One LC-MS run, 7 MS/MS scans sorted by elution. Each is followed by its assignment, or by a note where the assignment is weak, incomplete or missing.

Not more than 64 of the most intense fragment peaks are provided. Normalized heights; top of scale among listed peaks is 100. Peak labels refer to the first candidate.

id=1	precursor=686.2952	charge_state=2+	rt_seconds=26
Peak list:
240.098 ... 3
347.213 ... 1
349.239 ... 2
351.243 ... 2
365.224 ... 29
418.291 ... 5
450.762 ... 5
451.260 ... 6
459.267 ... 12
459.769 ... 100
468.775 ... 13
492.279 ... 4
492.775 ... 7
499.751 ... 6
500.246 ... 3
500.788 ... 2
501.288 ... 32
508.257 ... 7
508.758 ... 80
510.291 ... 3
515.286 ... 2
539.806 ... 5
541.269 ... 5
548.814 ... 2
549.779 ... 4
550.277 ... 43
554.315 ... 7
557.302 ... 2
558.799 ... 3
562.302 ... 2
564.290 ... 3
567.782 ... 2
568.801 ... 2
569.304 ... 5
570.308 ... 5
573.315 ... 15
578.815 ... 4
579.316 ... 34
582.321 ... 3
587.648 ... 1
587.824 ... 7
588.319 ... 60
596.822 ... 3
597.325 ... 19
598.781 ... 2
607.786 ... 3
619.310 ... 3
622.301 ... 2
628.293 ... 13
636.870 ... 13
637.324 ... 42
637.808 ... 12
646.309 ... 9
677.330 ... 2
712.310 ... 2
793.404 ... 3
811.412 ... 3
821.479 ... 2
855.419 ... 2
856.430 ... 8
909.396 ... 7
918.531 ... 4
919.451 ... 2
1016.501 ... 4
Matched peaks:
y8-H3PO4^2+: 459.77
y8^2+: 508.76
y9-H3PO4^2+: 550.28
y3: 365.22
b8-H3PO4: 909.40
y8-H2O^2+: 499.75
y8: 1016.50
y8-H3PO4: 918.53
y8-NH3^2+: 500.25
y5-H3PO4: 562.30
y7: 919.45
b6: 712.31
y7-H3PO4: 821.48
y3-H2O: 347.21
Ranking:
1. SST(+79.97)PPR(+6.02)QS(+79.97)PSR(+6.02)	uncertain
2. S(+79.97)STPPR(+6.02)QS(+79.97)PSR(+6.02)	outside chance
3. SS(+79.97)TPPR(+6.02)QS(+79.97)PSR(+6.02)	outside chance
The peaks do not settle the modification site.
Measured neutral mass: 1370.576 Da

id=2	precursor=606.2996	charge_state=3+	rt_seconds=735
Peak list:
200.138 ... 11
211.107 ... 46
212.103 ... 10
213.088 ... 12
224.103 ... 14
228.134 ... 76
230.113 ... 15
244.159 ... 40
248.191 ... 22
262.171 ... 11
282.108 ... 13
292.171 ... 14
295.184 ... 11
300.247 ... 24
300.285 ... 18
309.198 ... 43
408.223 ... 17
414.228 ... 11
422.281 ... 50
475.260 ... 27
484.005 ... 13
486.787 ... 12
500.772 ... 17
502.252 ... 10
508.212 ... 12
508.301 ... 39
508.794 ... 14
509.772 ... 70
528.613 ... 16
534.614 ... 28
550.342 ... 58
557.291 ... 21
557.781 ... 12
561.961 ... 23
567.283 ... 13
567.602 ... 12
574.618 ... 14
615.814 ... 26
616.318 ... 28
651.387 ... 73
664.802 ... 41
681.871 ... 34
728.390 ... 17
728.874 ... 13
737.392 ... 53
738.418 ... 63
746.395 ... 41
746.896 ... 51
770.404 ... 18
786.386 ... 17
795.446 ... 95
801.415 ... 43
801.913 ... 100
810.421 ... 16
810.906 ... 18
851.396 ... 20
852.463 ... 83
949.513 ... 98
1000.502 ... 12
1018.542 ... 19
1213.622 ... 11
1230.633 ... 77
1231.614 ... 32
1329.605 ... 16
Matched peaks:
y9: 949.51
y7: 795.45
y8: 852.46
y12-H3PO4: 1230.63
b2: 228.13
y5: 651.39
y10-H3PO4^2+: 509.77
y6: 738.42
y4: 550.34
y14-H3PO4^2+ iso1: 746.90
y3: 422.28
b2-NH3: 211.11
y2: 309.20
y12^2+: 664.80
y14-H3PO4^2+: 746.40
int EK(+4.03)-H2O: 244.16
y13-H3PO4^2+: 681.87
y12-H3PO4^2+ iso1: 616.32
y9^2+: 475.26
y12-H3PO4^2+: 615.81
y10-H3PO4: 1018.54
b7-H3PO4: 770.40
y14-H2O^2+: 786.39
y15-H3PO4^2+: 810.42
int TQ: 230.11
y2-NH3: 292.17
y11-H3PO4^2+: 567.28
int PD: 213.09
int EK(+4.03): 262.17
a2: 200.14
int PGG: 212.10
Ranking:
1. VQEK(+4.03)PDS(+79.97)PGGSTQIQR(+6.02)	secure
Share of listed intensity explained: 64%
Measured neutral mass: 1815.877 Da

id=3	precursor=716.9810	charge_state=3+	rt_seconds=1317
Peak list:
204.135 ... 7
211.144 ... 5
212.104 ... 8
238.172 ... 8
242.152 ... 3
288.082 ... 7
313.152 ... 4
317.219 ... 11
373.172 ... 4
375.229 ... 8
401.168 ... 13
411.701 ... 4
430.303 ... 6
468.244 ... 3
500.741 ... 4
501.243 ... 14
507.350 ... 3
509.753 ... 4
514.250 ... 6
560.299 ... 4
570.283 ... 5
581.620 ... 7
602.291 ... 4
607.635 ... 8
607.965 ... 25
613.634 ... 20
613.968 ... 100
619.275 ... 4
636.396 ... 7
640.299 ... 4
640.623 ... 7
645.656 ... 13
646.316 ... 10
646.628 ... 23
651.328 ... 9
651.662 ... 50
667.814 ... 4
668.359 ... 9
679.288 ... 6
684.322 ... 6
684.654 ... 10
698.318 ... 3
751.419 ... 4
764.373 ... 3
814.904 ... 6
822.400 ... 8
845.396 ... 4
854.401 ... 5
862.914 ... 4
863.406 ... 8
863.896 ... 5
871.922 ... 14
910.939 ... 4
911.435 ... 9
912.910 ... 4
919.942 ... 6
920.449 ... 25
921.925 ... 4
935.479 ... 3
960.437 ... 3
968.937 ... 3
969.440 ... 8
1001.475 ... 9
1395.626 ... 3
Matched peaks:
precursor-H3PO4^3+ iso1: 684.65
y16-H3PO4^2+: 969.44
y2: 238.17
y3: 375.23
y5: 636.40
y16^3+: 679.29
precursor-H3PO4^3+: 684.32
y14-H3PO4^2+: 863.90
b2: 211.14
y6: 751.42
b8: 935.48
b8^2+: 468.24
y4: 507.35
Ranking:
1. IPNTK(+4.03)DFDS(+79.97)S(+79.97)EDEK(+4.03)HSK(+4.03)	probable
Share of listed intensity explained: 13%
Measured neutral mass: 2147.921 Da

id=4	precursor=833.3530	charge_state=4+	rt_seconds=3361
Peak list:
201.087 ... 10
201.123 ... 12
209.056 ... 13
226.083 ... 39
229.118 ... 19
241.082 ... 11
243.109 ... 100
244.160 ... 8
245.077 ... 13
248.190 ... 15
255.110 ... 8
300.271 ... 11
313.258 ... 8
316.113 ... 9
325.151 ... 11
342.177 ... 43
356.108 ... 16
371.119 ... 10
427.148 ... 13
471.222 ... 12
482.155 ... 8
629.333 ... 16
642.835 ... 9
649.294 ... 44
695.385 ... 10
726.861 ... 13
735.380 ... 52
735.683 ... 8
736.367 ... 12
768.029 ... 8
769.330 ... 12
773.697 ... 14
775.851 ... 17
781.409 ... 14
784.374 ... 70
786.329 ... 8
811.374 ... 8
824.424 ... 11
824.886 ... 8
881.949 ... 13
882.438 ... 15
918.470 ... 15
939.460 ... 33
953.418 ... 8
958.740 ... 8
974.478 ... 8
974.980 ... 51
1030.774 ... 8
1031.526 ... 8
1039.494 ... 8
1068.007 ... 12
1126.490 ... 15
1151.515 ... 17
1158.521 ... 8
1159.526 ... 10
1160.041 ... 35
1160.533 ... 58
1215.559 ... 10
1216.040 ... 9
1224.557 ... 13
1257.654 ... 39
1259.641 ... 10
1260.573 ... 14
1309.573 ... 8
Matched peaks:
b2: 243.11
b3: 342.18
b2-NH3: 226.08
b4: 471.22
b3-NH3: 325.15
b7: 786.33
Ranking:
1. NQVEEDAEDSGEADDEEKPEIHKPGQNSFS	uncertain
Measured neutral mass: 3329.383 Da

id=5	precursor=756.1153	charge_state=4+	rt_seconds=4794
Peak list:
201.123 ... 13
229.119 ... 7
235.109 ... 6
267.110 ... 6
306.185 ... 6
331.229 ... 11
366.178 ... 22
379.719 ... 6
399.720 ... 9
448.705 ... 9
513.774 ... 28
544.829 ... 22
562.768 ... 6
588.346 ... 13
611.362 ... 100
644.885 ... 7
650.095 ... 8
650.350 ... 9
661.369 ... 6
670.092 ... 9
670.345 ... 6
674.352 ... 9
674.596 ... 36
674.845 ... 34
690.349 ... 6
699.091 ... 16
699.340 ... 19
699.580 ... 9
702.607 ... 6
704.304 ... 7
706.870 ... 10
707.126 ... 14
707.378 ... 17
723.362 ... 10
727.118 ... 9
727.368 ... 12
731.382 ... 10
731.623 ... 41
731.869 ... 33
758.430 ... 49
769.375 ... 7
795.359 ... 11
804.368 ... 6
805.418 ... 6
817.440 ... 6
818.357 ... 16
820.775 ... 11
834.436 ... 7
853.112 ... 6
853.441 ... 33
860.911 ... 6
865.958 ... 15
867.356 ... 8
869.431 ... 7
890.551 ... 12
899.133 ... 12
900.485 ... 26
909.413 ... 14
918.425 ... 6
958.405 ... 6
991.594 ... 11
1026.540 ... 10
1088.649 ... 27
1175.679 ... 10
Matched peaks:
y5: 611.36
y6: 758.43
precursor-H3PO4^4+: 731.62
precursor-H3PO4^4+ iso1: 731.87
b10-H3PO4^2+: 513.77
y9: 1088.65
y16-H3PO4^2+: 900.49
y9^2+: 544.83
b3: 366.18
y24^4+ iso1: 699.34
y24^4+: 699.09
b15-H3PO4^2+: 818.36
a2: 201.12
y10^2+: 588.35
y7: 890.55
int PTK(+4.03): 331.23
y8: 991.59
y10: 1175.68
b10-H3PO4: 1026.54
b15^2+: 867.36
b2: 229.12
y11^2+: 644.89
y5^2+: 306.19
b17-H2O^2+: 958.41
b21^3+: 804.37
b17-H3PO4^2+: 918.43
int EH: 267.11
b10^2+: 562.77
y6^2+: 379.72
y14^2+: 817.44
Ranking:
1. VEHGSGLTR(+6.02)T(+79.97)PS(+79.97)SEEISPTK(+4.03)FPGLYR(+6.02)	outside chance
2. VEHGSGLTR(+6.02)T(+79.97)PSS(+79.97)EEISPTK(+4.03)FPGLYR(+6.02)	outside chance
3. VEHGS(+79.97)GLTR(+6.02)TPS(+79.97)SEEISPTK(+4.03)FPGLYR(+6.02)	outside chance
4. VEHGSGLT(+79.97)R(+6.02)TPS(+79.97)SEEISPTK(+4.03)FPGLYR(+6.02)	outside chance
The peaks do not settle the modification site.
Measured neutral mass: 3020.432 Da

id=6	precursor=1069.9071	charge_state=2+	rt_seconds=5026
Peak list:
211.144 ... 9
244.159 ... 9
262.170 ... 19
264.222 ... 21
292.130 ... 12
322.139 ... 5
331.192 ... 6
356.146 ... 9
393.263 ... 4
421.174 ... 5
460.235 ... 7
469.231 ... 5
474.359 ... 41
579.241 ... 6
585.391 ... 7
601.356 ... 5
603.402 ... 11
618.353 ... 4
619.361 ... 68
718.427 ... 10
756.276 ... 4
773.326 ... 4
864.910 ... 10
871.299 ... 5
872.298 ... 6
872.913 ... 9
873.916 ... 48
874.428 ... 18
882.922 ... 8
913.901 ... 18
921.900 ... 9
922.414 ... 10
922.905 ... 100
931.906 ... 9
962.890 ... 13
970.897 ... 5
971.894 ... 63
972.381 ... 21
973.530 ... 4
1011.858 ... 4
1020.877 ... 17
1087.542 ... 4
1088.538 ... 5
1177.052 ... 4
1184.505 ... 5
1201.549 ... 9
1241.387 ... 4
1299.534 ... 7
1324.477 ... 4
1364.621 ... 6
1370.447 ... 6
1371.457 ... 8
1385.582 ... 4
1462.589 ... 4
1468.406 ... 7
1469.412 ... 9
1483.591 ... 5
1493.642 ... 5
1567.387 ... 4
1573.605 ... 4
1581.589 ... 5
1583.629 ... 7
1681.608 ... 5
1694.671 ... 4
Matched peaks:
y5: 619.36
y2: 264.22
y6: 718.43
y11-H3PO4: 1299.53
b5: 579.24
y10-H3PO4: 1184.51
b3: 322.14
y12-H3PO4: 1462.59
y3: 393.26
Ranking:
1. SAYQEYDS(+79.97)DS(+79.97)DVPEELK(+4.03)	probable
Share of listed intensity explained: 17%
Measured neutral mass: 2137.800 Da

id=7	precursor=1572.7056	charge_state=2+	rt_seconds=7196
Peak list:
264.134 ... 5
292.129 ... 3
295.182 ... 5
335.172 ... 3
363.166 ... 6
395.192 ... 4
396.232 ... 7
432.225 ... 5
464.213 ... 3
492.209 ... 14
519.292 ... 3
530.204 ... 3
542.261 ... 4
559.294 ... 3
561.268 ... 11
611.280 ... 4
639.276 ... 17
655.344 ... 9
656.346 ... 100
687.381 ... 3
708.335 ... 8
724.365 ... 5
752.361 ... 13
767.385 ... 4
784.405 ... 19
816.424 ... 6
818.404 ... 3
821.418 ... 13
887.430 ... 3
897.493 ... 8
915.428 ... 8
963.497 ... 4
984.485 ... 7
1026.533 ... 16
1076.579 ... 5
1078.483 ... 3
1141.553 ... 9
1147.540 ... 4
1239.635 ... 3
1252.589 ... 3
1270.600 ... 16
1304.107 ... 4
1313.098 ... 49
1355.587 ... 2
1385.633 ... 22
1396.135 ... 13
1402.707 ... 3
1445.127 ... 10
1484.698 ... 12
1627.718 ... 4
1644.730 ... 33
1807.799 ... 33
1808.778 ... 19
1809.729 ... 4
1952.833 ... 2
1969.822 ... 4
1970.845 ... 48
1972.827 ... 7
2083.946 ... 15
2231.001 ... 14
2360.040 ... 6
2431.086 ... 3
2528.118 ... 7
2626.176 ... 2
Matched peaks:
y5: 656.35
y21^2+: 1313.10
y15: 1970.85
y14: 1807.80
y13: 1644.73
y11: 1385.63
y6: 784.41
y8: 1026.53
y10: 1270.60
y16: 2083.95
y17: 2231.00
y23-H3PO4^2+: 1396.14
y12: 1484.70
y23^2+: 1445.13
int PPAEFI: 655.34
y9: 1141.55
y7: 897.49
y20: 2528.12
y3: 396.23
y18: 2360.04
b9-H3PO4: 816.42
b11-H3PO4: 1076.58
y2: 295.18
y21-H2O^2+: 1304.11
y13-NH3: 1627.72
b10-H3PO4: 963.50
y4-NH3: 542.26
int PPAE: 395.19
y6-NH3: 767.39
b8-H3PO4: 687.38
b13-H3PO4: 1402.71
b6-H3PO4: 519.29
b12-H3PO4: 1239.64
int PS(+79.97)PPA: 530.20
y4: 559.29
y19: 2431.09
y10-H2O: 1252.59
y15-H2O: 1952.83
Ranking:
1. ALAPS(+79.97)PPAEFIYYC(+57.02)VDEDELQPYTNR(+6.02)	secure
Share of listed intensity explained: 74%
Measured neutral mass: 3143.397 Da

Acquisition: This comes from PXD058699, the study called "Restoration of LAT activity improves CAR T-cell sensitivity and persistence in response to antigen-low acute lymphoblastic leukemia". The biological source of the sample is Homo sapiens. Sample conditions: strain: Jurkat (CD22BBz CAR clone) co-incubated with NALM6; material: cells; time: 15 min co-incubation; extract: phosphopeptides (TiO2 and Fe-NTA enrichment); fraction: high pH fraction 5. Proteolysis was carried out with trypsin. How were the spectra acquired? On Q Exactive HF-X, using HCD.